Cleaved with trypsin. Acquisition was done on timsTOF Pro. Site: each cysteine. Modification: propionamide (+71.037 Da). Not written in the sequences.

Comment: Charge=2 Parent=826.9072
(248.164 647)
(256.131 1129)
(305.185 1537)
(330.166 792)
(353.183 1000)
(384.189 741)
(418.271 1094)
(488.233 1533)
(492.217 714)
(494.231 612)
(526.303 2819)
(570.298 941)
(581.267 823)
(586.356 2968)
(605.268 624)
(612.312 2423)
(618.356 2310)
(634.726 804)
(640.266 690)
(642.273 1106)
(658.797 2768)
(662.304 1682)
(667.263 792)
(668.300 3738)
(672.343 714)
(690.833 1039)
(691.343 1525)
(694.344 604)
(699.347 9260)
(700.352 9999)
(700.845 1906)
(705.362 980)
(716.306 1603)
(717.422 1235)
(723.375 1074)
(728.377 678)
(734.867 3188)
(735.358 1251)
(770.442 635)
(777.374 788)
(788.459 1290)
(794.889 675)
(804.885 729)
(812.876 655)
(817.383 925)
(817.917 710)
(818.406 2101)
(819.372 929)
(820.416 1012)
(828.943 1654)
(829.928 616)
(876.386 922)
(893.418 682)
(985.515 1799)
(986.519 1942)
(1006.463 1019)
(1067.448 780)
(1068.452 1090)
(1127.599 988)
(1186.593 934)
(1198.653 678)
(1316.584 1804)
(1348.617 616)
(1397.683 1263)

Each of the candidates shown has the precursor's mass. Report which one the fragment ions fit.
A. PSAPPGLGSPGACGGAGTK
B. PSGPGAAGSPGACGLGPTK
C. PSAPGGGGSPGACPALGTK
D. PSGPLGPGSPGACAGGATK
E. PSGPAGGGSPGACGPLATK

Best fit: C
b and y ions that find a matching peak: 9 for A, 3 for B, 16 for C, 2 for D and 9 for E.

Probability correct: 0.99
Peak annotations: 248.16 y2; 305.19 y3; 418.27 y4; 586.36 y6; 985.52 y10; 1186.59 y13; 1397.68 y16; 699.35 y16^2; 734.87 y17^2; 256.13 b3; 353.18 b4; 581.27 b8; 668.30 b9; 893.42 b12; 1067.45 b13; 1348.62 b16; 690.83 y16-17^2; 817.92 precursor-18^2; 818.41 precursor-17^2; 986.52 y10+i